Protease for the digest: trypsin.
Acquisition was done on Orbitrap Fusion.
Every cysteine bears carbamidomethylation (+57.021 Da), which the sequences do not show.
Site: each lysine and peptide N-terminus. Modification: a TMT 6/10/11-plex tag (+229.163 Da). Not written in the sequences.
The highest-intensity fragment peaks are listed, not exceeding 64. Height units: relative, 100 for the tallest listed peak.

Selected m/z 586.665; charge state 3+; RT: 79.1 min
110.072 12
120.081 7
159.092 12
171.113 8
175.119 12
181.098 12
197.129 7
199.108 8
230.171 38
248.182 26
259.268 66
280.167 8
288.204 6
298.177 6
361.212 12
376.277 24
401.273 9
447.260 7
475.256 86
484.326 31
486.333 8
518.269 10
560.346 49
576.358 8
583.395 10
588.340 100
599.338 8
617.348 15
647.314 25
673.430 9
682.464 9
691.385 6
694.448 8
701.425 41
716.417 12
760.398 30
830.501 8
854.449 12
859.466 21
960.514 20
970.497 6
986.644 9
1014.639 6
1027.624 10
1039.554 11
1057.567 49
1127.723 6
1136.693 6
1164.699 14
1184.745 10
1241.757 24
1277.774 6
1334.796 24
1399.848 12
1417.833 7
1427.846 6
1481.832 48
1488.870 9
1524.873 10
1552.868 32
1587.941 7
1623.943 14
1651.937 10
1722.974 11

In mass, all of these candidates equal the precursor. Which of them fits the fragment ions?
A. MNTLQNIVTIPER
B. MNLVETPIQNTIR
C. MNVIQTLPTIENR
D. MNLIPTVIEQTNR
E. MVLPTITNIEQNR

D, peptide MNLIPTVIEQTNR. Totals of matched b and y ions: 3 for A, 5 for B, 3 for C, 11 for D and 2 for E.

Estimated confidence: 0.99
Fragment matches:
  175.119 y1
  518.269 y4
  647.314 y5
  760.398 y6
  859.466 y7
  960.514 y8
  1057.567 y9
  361.212 b1
  475.256 b2
  588.340 b3
  701.425 b4
  1039.554 y9-H2O
  447.260 a2
  560.346 a3
  673.430 a4
  171.113 int. PT-CO
  181.098 int. PT-H2O
  199.108 int. PT
  280.167 int. PTV-H2O
  298.177 int. PTV
  230.171 cleaved tag